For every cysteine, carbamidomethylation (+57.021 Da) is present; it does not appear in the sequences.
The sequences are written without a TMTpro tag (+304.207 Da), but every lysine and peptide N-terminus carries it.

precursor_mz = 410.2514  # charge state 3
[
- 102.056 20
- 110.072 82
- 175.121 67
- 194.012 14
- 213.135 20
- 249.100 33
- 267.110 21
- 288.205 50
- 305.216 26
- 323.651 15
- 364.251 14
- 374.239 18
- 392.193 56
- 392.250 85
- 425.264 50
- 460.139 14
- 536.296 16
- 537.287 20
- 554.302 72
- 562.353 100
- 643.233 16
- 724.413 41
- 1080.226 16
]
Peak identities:
175.121	y1
288.205	y2
425.264	y3
213.135	y3^2+
554.302	y4
724.413	y6
392.250	b1
562.353	b3
536.296	y4-H2O
537.287	y4-NH3
364.251	a1
249.100	int(EH-H2O)
267.110	int(EH)
102.056	immonium E
110.072	immonium H
305.216	intact tag
Top hit: SLGLEHLR (confidence 0.99)
Modified residues: only the fixed ones
Chemical formula: C48[13C]7H94N14[15N]2O15
Explained intensity: 83%
Bonds covered: 7 of 7
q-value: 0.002
Source protein: Poly [ADP-ribose] polymerase tankyrase-1 (Tnks, Q6PFX9)
Observed mass: 1227.732 Da

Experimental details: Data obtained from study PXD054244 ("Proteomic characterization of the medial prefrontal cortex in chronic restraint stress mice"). The analysed material came from Mus musculus. The sample: material: medial prefrontal cortex. Digestion of the proteins employed trypsin. Recorded on Orbitrap Fusion Lumos.